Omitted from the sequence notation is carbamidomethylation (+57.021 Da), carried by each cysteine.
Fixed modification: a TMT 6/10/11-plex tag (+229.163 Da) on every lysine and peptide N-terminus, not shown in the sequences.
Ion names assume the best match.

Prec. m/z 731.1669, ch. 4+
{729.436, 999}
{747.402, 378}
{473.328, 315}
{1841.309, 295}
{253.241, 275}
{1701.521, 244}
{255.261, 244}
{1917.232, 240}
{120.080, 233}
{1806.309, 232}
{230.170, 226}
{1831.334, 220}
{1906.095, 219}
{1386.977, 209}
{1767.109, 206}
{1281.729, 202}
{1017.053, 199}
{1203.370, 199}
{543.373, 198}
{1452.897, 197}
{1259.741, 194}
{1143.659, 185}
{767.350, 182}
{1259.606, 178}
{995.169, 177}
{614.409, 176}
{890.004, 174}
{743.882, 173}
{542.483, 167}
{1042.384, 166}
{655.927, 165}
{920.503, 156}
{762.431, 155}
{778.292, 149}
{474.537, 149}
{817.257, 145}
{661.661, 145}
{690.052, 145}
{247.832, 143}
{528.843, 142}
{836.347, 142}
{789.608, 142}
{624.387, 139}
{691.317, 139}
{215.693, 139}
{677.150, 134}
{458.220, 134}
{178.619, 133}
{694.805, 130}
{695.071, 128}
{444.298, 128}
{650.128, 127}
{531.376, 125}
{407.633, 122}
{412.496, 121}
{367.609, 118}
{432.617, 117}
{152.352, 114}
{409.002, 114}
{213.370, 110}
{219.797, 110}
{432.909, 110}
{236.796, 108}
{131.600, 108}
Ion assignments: 473.328 (y2) | 747.402 (y4) | 444.298 (b2) | 543.373 (b3) | 614.409 (b4) | 729.436 (b5) | 120.080 (imm F) | 230.170 (intact tag)
Sequences that fit: {"LTVADLAAFDMLDKLVCNPK": 0.90}
Precursor error: +0.4 ppm
Bond coverage: 6 of 19
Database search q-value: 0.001
Protein: Prostaglandin-H2 D-isomerase / glutathione transferase (MGAL_10B026013, A0A8B6DV09)
Location: 152-171
Neutral mass: 2920.638 Da
Order taken from the database: L1-T2, L6-V16, C17-N18, P19-K20

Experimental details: The sample was taken from Mytilus galloprovincialis. Experimental condition: run type: fraction series; material: gills; mixed conditions: control, solvent control (acetone) and TDCPP 10 µg/L at 7 and 28 days; extract: high pH reversed-phase peptide fraction; fraction: fraction 7. The enzyme used for digestion was trypsin. Instrument of acquisition: LTQ Orbitrap Elite.